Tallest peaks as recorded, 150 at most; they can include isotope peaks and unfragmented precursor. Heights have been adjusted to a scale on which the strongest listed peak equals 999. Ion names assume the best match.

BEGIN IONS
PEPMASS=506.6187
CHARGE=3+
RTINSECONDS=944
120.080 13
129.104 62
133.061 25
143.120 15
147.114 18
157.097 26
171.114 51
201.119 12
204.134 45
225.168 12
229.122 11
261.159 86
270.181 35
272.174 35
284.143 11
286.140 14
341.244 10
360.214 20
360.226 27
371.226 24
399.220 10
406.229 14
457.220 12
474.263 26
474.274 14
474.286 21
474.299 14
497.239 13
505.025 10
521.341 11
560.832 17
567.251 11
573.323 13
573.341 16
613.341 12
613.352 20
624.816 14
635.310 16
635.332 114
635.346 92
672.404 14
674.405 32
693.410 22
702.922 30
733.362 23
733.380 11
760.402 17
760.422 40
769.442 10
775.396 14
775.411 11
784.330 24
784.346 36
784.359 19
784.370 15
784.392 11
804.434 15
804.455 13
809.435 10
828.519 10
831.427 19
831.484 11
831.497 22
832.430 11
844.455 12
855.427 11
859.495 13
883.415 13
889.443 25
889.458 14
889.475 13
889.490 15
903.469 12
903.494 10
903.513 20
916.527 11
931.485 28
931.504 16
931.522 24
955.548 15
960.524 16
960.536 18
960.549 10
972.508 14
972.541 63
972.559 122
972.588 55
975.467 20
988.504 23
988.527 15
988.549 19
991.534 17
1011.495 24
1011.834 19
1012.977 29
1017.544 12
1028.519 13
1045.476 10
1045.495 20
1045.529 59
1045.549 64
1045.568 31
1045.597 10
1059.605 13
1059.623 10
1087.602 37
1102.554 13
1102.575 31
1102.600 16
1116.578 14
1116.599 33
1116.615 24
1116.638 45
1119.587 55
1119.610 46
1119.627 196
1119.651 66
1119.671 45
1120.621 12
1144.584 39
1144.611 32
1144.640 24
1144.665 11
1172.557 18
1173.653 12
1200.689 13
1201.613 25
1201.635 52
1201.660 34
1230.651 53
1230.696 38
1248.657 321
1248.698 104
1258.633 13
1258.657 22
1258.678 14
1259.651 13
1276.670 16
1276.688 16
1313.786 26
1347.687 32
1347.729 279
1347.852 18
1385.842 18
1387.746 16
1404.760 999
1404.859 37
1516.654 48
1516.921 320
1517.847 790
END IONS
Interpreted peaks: 147.114 y1 +K, 204.134 y2 +G, 261.159 y3 +G, 360.226 y4 +V, 474.263 y5 +N, 573.341 y6 +V, 672.404 y7 +V, 828.519 y8 +R, 972.559 y10 +GS, 1119.627 y11 +F, 1248.657 y12 +E, 1347.729 y13 +V, 1404.760 y14 +G, 171.114 b2 +IG, 270.181 b3 +V, 399.220 b4 +E, 129.104 y1-H2O, 229.122 y5-NH3^2+, 955.548 y10-NH3, 1102.600 y11-NH3, 1230.651 y12-H2O, 1387.746 y14-NH3, 143.120 a2, 371.226 a4, 1517.847 precursor, 286.140 internal-GVE, 120.080 immonium F, 1120.621 y11 M+1
Best match: IGVEFGSRVVNVGGK (0.99)
Mods: none
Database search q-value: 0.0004
Protein: Ras-related protein Rab-4B (RAB4B, P61018)
Residues: 41-55
Species: Homo sapiens
Precursor neutral mass: 1516.834 Da
Residues the ladder does not order: G6-S7

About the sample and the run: The sample comes from Homo sapiens. Sample conditions: run type: fraction series; strain: IHW09090; material: HLA-homozygous B lymphoblastoid cells; medium: RPMI with 15% fetal bovine serum and sodium pyruvate; extract: HLA-DQ-bound peptides (SPVL3 antibody affinity eluate); fraction: RP-HPLC fraction 20. The spectra come from peptides that were not subjected to protease digestion. The measurements were made on TripleTOF 5600.